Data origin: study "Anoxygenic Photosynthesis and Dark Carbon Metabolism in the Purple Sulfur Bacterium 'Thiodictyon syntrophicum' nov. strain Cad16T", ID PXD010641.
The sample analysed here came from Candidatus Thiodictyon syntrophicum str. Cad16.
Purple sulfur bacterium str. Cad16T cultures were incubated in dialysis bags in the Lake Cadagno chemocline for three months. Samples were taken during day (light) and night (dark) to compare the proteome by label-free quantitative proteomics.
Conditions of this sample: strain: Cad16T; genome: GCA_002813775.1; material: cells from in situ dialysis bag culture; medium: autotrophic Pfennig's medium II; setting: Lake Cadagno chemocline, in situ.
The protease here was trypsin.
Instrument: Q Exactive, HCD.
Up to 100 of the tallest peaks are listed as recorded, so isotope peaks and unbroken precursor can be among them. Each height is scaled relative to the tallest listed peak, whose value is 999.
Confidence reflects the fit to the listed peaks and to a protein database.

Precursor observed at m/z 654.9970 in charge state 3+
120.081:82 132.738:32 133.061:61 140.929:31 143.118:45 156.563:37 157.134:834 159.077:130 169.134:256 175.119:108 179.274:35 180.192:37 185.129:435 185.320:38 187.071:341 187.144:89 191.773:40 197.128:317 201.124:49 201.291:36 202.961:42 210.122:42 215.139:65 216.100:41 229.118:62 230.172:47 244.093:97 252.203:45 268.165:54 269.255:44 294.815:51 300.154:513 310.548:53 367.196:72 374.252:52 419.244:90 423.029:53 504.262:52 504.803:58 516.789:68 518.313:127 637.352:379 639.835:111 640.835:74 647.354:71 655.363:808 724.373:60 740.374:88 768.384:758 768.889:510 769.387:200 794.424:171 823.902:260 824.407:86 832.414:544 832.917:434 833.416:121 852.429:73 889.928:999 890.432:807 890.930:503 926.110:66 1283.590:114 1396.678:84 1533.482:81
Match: ALDQGAENRDVFEVLMR
ID confidence: firm
Mass error: +3.2 ppm; Matched intensity: 66%; Cleavages seen: 9 of 16; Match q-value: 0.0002; Protein: Cation-binding protein (THSYN_09065, A0A2K8U664); Residues: 66-82; Organism: Candidatus Thiodictyon; Observed mass: 1961.969 Da
What each peak is:
Imm-F 120.081
a2+ 157.134
y1+ 175.119
b2+ 185.129
int(LD-CO) 201.124
y3++ 210.122
int(DQ-CO) 216.100
int(LD) 229.118
int(DQ) 244.093
b3+ 300.154
y3+ 419.244
y4+ 518.313
y10++ 639.835
y5+ 647.354
y13++ 768.384
y13++ isotope 768.889
y13++ 2nd isotope 769.387
y6+ 794.424
y14-NH3++ 823.902
y14-NH3++ isotope 824.407
y14++ 832.414
y14++ isotope 832.917
y14++ 2nd isotope 833.416
y15++ 889.928
y15++ isotope 890.432
y15++ 2nd isotope 890.930